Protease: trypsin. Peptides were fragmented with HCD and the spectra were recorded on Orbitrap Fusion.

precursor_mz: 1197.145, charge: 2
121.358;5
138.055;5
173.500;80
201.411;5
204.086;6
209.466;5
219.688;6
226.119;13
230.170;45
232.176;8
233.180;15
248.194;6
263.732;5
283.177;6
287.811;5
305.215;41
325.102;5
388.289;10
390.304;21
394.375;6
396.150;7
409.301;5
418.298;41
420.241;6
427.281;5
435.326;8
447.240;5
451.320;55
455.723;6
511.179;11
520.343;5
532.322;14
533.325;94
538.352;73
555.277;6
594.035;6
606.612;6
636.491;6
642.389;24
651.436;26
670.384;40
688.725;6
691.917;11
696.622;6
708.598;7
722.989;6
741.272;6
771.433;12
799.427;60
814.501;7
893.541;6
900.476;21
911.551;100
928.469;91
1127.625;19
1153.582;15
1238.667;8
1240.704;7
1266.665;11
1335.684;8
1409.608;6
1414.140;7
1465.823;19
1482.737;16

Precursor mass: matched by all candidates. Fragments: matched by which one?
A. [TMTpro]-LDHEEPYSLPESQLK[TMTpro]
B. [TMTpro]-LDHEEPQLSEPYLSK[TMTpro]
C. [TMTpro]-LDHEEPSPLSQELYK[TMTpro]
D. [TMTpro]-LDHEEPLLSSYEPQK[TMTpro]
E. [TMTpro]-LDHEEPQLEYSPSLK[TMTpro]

Option: B; peptide: [TMTpro]-LDHEEPQLSEPYLSK[TMTpro]. The number of matched b and y ions is 7 for A, 16 for B, 7 for C, 7 for D and 12 for E.

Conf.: confident, 99%
Annotation: y5 911.55 | b2 533.33 | b5 928.47 | y2 538.35 | b4 799.43 | y1 451.32 | b1 418.30 | intact tag 305.22 | b3 670.38 | y3 651.44 | a3 642.39 | a5 900.48 | a1 390.30 | y7 1127.63 | y10 1465.82 | b10 1482.74 | b7 1153.58 | internal PQ 226.12 | a4 771.43 | b8 1266.67 | internal DHEE 511.18 | a8 1238.67 | b9-H2O 1335.68 | y4 814.50 | y8 1240.70 | internal HEE 396.15 | y5-H2O 893.54 | internal PQLSE 555.28 | y2-H2O 520.34